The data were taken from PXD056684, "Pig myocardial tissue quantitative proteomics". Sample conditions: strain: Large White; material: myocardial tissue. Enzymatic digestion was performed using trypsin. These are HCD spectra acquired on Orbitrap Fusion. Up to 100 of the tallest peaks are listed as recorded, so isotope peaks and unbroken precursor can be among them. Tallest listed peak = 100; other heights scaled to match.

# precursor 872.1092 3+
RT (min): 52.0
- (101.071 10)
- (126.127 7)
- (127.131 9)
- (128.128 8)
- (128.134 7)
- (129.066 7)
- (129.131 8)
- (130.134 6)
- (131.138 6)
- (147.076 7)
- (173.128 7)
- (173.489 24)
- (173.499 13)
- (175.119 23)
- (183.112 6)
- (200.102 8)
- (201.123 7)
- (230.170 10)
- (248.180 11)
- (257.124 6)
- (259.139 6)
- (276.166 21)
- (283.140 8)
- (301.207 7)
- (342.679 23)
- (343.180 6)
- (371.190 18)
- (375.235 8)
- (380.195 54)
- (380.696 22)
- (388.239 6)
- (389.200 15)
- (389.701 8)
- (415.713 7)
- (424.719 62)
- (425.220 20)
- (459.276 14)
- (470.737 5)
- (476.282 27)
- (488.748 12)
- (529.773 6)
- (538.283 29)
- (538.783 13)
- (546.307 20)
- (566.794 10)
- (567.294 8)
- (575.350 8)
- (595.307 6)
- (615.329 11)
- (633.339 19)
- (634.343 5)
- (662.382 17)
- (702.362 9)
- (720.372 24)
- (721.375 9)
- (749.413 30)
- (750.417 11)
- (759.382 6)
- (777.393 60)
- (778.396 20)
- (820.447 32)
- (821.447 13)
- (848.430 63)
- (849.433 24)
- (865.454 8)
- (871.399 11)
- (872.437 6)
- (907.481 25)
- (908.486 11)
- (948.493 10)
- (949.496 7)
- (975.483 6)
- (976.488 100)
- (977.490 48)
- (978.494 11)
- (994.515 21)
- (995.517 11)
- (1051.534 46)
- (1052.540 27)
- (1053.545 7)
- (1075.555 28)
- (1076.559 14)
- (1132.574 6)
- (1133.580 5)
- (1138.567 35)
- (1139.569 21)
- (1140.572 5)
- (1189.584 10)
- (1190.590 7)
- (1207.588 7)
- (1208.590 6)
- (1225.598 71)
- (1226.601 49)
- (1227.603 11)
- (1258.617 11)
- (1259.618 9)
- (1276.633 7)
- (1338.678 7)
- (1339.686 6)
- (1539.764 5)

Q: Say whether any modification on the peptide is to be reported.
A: Yes. Modification list: a TMT 6/10/11-plex tag on the N-terminus.

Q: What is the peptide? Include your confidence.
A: (+229.16)-ASASSSGAQVGGSISSGSSASSVTVTR
Assignment confidence: confident
Next best: none in contention

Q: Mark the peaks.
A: b9 = 976.488 | y13 = 1225.598 | b8 = 848.430 | b7 = 777.393 | y13 13C = 1226.601 | b9 13C = 977.490 | y11 = 1051.534 | y12 = 1138.567 | y8 = 820.447 | y7 = 749.413 | b10 = 1075.555 | y11 13C = 1052.540 | y4 = 476.282 | y9 = 907.481 | b8 13C = 849.433 | b6 = 720.372 | y1 = 175.119 | y2 = 276.166 | y12 13C = 1139.569 | y10 = 994.515 | b7 13C = 778.396 | b4 = 546.307 | b5 = 633.339 | y6 = 662.382 | b3 = 459.276 | b10 13C = 1076.559 | y8 13C = 821.447 | b13-H2O = 1258.617 | y7 13C = 750.417 | b9 13C2 = 978.494 | y9 13C = 908.486 | y10 13C = 995.517 | y13 13C2 = 1227.603 | b5-H2O = 615.329 | imm Q = 101.071 | whole tag = 230.170 | a9 = 948.493 | b13-H2O 13C = 1259.618 | reporter ion = 127.131 | b6-H2O = 702.362 | b6 13C = 721.375 | int(AQ) = 200.102 | reporter ion = 129.131 | reporter ion = 128.128 | y3 = 375.235 | y5 = 575.350 | int(GA) = 129.066 | int(SI) = 201.123 | int(SI-CO) = 173.128 | y11 13C2 = 1053.545 | reporter ion = 126.127 | y13-H2O = 1207.588 | y14 = 1338.678 | b13 = 1276.633 | reporter ion = 128.134 | b1 = 301.207 | a9 13C = 949.496 | b11 = 1132.574 | reporter ion = 131.138 | int(SI-H2O) = 183.112 | y14 13C = 1339.686 | y13-H2O 13C = 1208.590 | y2-NH3 = 259.139 | b7-H2O = 759.382 | reporter ion = 130.134 | b2 = 388.239 | int(GAQ) = 257.124 | b11 13C = 1133.580 | b5 13C = 634.343 | y12 13C2 = 1140.572 | y17 = 1539.764

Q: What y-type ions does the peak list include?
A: y1, y2, y3, y4, y5, y6, y7, y8, y9, y10, y11, y12, y13, y14 and y17.

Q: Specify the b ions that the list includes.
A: b1, b2, b3, b4, b5, b6, b7, b8, b9, b10, b11 and b13.